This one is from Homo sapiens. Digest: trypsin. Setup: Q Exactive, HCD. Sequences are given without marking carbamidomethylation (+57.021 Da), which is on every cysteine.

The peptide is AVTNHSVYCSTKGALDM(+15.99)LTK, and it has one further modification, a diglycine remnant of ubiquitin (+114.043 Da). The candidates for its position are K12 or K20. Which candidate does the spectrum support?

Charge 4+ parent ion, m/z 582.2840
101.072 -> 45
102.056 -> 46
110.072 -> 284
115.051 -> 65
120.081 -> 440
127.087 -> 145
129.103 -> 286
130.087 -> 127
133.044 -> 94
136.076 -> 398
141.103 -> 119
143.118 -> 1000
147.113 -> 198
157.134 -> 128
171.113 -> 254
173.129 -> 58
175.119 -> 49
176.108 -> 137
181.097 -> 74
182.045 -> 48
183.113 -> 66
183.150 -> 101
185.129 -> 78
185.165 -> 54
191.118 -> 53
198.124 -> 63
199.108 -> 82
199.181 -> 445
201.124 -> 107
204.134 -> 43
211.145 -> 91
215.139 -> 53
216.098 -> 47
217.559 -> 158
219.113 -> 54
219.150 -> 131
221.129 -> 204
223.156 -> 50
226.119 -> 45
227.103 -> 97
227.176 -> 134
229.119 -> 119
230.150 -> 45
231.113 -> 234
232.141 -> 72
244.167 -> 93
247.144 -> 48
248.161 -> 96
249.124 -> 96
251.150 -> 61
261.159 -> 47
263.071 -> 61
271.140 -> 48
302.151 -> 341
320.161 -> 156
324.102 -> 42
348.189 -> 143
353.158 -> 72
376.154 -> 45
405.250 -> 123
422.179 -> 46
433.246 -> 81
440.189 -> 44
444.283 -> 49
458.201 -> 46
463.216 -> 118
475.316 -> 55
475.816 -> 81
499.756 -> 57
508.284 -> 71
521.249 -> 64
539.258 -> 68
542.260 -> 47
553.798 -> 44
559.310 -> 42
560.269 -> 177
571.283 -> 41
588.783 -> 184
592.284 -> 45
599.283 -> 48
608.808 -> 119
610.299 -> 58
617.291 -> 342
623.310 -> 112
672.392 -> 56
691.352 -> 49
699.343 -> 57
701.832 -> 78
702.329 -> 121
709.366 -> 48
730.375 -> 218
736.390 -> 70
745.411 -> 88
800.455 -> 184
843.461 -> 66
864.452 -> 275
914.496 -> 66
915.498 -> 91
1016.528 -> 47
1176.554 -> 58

The evidence from y1 at 147.113, y5 at 623.310 and y8 at 864.452 fits K12 and not K20. Assigned site K12: AVTNHSVYCSTK(+114.04)GALDM(+15.99)LTK.

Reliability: secure, 99%
Fragment annotation:
- 110.072: imm. H
- 129.103: y1-H2O
- 130.087: y1-NH3
- 133.044: imm. C(cam)
- 136.076: imm. Y
- 143.118: a2
- 147.113: y1
- 171.113: b2
- 230.150: y2-H2O
- 244.167: a3
- 248.161: y2
- 353.158: int. TNH
- 376.154: int. LDM(+15.99)
- 440.189: int. TNHS
- 444.283: y4-CH4SO
- 508.284: y4
- 553.798: y9++
- 559.310: y5-CH4SO
- 592.284: b6-H2O
- 610.299: b6
- 623.310: y5
- 672.392: y6-CH4SO
- 691.352: b7-H2O
- 709.366: b7
- 736.390: y6
- 800.455: y8-CH4SO
- 864.452: y8